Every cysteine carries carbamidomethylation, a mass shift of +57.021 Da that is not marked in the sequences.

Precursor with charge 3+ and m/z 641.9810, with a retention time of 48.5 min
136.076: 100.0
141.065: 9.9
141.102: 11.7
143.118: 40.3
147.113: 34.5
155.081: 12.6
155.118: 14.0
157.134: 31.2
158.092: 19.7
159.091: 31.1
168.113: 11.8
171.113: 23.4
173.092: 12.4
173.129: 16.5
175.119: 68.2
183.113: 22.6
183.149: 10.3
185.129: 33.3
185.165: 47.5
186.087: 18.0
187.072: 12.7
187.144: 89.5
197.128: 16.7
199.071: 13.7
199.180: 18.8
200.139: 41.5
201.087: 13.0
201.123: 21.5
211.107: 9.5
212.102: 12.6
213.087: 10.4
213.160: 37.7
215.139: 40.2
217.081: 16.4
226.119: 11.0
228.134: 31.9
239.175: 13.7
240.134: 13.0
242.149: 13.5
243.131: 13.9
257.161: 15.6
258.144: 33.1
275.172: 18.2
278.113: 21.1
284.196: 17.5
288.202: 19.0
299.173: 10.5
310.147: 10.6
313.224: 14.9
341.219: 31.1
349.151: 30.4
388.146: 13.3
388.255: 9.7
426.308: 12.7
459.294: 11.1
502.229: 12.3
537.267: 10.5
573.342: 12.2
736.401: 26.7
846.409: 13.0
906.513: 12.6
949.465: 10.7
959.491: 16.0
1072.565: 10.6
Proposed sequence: TIDSNASEAEGIYNAIQK
Confidence: 0.45
Other candidates: TIDSNASEAEGIYNALQK 0.45
Leucine and isoleucine cannot be told apart here.
Marked peaks under the best match:
136.076: 100.0 immonium Y
141.065: 9.9 ?
141.102: 11.7 ?
143.118: 40.3 ?
147.113: 34.5 y1
155.081: 12.6 ?
155.118: 14.0 ?
157.134: 31.2 ?
158.092: 19.7 ?
159.091: 31.1 ?
168.113: 11.8 ?
171.113: 23.4 ?
173.092: 12.4 ?
173.129: 16.5 ?
175.119: 68.2 ?
183.113: 22.6 ?
183.149: 10.3 ?
185.129: 33.3 ?
185.165: 47.5 ?
186.087: 18.0 ?
187.072: 12.7 ?
187.144: 89.5 a2
197.128: 16.7 b2-H2O
199.071: 13.7 ?
199.180: 18.8 ?
200.139: 41.5 ?
201.087: 13.0 ?
201.123: 21.5 ?
211.107: 9.5 ?
212.102: 12.6 ?
213.087: 10.4 ?
213.160: 37.7 ?
215.139: 40.2 b2
217.081: 16.4 ?
226.119: 11.0 ?
228.134: 31.9 ?
239.175: 13.7 ?
240.134: 13.0 ?
242.149: 13.5 ?
243.131: 13.9 ?
257.161: 15.6 y2-H2O
258.144: 33.1 y2-NH3
275.172: 18.2 y2
278.113: 21.1 ?
284.196: 17.5 ?
288.202: 19.0 ?
299.173: 10.5 int(NAI)
310.147: 10.6 ?
313.224: 14.9 ?
341.219: 31.1 ?
349.151: 30.4 int(YNA)
388.146: 13.3 int(DSNA)
388.255: 9.7 y3
426.308: 12.7 ?
459.294: 11.1 y4
502.229: 12.3 ?
537.267: 10.5 ?
573.342: 12.2 y5
736.401: 26.7 y6
846.409: 13.0 y16-H2O²⁺
906.513: 12.6 y8
949.465: 10.7 ?
959.491: 16.0 ?
1072.565: 10.6 ?

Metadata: The enzyme used for digestion was trypsin. Precursor fragmentation: HCD.